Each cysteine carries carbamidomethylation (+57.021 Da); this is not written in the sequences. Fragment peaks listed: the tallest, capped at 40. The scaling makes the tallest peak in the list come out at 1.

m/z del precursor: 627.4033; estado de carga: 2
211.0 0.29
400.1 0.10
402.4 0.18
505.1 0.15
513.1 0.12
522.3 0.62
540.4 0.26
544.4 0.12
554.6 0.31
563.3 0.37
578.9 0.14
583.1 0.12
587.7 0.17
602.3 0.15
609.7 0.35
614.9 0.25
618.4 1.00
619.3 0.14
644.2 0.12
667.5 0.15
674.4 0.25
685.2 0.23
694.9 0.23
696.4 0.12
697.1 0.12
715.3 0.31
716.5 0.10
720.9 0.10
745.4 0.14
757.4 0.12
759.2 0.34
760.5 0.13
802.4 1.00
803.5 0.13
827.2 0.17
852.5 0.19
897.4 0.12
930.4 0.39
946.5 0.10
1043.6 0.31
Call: PIIKSAIERVK (prob. 99%)
Mods: none; Formula: C57H104N16O15; Theoretical neutral mass: 1252.7867 Da; Precursor error: +4.3 ppm; Bond coverage: 8 of 10; Protein: Small ribosomal subunit protein bS20 (rpsT, Q88VD4); Residues: 2-12; Observed mass: 1252.792 Da; Order not shown by the fragments: I7-E8, R9-V10
Fragment ions: 618.4 p-H2O^2; 802.4 y(7); 522.3 y(9)^2 or b(5)-NH3; 930.4 y(8); 554.6 b(10)^2; 1043.6 y(9); 715.3 y(6); 211.0 b(2); 852.5 b(8); 578.9 y(10)^2; 803.5 y(7) isotope; 644.2 y(5)

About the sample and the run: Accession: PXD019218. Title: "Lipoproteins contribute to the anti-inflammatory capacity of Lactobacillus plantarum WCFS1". Organism of origin: Lactiplantibacillus plantarum WCFS1. Lactobacillus plantarum WCFS1 wild type and its lgt (prolipoprotein diacylglyceryl transferase) deletion mutant were compared by proteomics of culture supernatant proteins. The aim was to see how loss of lipoprotein acylation changes the secreted proteins, including release of lipoproteins. Conditions of this sample: strain: WCFS1; material: culture supernatant proteins; medium: chemically defined medium; extract: TCA precipitation, SDS-PAGE gel slices; genotype: lgt deletion mutant; fraction: gel slice 5. Enzyme: trypsin. For these measurements the instrument was LTQ Orbitrap and fragmentation was done by CID. Fragment masses are of low resolution, good to about 0.5 m/z.